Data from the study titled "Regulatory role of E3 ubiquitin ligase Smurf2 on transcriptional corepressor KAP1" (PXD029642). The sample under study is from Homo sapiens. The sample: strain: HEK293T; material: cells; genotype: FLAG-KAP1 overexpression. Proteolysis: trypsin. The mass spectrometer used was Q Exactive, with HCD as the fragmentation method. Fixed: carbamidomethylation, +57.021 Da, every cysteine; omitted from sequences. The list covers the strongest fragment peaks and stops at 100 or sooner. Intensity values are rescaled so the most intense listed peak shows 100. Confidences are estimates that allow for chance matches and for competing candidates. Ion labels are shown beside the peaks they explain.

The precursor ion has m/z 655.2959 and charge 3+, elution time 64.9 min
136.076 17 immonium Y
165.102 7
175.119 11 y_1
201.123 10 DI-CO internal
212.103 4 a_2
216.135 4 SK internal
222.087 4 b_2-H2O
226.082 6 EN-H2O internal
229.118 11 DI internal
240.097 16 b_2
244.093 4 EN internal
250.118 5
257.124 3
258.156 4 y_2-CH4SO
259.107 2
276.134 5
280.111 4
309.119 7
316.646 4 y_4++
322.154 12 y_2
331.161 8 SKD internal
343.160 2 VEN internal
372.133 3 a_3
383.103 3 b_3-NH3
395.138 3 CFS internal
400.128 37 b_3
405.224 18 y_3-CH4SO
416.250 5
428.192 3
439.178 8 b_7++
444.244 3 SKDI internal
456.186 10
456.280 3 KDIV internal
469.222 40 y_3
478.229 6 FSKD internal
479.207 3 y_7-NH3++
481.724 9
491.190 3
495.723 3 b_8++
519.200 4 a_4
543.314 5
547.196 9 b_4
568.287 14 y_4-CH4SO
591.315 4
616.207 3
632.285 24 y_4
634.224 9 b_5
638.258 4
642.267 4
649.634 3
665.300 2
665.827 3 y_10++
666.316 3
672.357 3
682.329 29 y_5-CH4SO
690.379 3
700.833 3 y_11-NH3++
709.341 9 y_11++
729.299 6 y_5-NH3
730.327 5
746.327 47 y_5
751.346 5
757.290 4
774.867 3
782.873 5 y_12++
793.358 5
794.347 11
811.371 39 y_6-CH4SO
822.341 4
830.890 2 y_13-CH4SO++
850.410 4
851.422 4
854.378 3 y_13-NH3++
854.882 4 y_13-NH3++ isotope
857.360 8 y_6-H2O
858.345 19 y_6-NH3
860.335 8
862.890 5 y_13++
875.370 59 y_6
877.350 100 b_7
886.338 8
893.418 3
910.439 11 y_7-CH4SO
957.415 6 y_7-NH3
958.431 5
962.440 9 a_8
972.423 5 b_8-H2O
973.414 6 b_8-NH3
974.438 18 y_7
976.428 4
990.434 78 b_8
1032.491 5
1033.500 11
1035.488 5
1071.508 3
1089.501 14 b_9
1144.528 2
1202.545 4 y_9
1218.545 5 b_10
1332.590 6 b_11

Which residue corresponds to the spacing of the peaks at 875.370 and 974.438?
Difference 99.068, in line with valine (V) (residue mass 99.068).

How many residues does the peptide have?
Residues: 15.

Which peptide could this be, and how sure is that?
  (pyro)-QQCFSKDIVENYFM(ox)R [almost certain, 99%]

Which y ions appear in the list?
y1, y2, y3, y4, y5, y6, y7, y9, y10, y11, y12 and y13.